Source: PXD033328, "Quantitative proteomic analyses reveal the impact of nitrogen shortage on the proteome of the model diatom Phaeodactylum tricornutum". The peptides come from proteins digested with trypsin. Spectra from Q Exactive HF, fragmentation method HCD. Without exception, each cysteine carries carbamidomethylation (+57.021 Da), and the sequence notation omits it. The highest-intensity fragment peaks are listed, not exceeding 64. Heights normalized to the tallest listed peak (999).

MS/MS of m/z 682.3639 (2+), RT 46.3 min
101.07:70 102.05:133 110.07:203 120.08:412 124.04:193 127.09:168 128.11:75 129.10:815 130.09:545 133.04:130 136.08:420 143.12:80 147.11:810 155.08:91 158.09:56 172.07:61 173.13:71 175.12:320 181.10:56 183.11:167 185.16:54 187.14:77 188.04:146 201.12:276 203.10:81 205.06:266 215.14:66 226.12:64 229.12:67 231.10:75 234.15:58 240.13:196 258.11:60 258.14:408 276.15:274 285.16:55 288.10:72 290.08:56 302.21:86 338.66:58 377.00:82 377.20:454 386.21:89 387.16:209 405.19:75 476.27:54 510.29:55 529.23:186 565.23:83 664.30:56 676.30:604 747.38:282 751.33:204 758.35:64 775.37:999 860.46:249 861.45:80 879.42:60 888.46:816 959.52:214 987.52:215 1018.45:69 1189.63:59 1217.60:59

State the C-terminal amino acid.
Residue: lysine (K).

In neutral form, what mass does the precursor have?
From (m/z − 1.00728) × 2 we get 1362.713 Da.

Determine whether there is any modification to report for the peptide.
No modifications to list.

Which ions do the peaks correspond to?
102.05 immonium E | 120.08 immonium F | 129.10 y1-H2O | 130.09 y1-NH3 | 147.11 y1 | 173.13 internal-VT-CO | 183.11 internal-VT-H2O | 201.12 internal-VT | 203.10 internal-TE-CO | 231.10 internal-TE | 258.14 y2-H2O | 276.15 y2 | 338.66 b6 2+ | 377.20 y3 | 387.16 b3 | 476.27 y4 | 529.23 b5 | 676.30 b6 | 747.38 a7 | 758.35 b7-NH3 | 775.37 b7 | 860.46 a8 | 888.46 b8 | 987.52 b9

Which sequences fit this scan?
  RDDAAFVLVTEK (99%)

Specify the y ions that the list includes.
y1, y2, y3 and y4.